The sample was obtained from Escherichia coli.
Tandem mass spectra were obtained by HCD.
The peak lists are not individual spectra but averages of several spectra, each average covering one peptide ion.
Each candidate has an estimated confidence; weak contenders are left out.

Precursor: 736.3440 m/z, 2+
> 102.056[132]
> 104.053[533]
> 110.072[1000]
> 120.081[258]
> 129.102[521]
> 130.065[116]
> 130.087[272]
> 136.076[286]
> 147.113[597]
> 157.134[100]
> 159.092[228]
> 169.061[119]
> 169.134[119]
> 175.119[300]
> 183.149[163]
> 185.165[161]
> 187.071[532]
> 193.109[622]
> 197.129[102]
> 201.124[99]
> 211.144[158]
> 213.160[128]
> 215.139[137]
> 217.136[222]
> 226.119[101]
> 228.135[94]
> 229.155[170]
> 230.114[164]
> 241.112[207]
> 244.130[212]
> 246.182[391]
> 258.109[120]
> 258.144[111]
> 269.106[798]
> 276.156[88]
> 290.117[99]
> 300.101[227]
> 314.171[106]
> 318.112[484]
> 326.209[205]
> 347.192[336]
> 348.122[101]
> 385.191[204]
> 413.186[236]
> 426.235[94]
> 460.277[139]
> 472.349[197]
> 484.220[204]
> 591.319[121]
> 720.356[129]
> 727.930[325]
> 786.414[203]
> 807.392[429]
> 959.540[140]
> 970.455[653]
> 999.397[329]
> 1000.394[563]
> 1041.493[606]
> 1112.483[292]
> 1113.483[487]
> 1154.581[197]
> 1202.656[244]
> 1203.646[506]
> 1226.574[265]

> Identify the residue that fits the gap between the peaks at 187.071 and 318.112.
Subtraction gives 131.041, which matches the residue mass of methionine (M) (131.040).

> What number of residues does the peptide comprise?
Its length is 13 residues.

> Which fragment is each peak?
147.11,y1
276.16,y2
347.19,y3
460.28,y4
591.32,y5
720.36,y6
807.39,y7
970.46,y8
1041.49,y9
1154.58,y10
187.07,b2
318.11,b3
129.10,y1-H2O
130.09,y1-NH3
258.14,y2-H2O
169.06,b2-H2O
300.10,b3-H2O
413.19,b4-H2O
484.22,b5-H2O
102.06,a1
290.12,a3
314.17,internal IAE
348.12,internal SEM
104.05,imm. M
136.08,imm. Y

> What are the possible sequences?
EGMLAYSEMIAEK
Est. probability: 0.99
Competing matches: none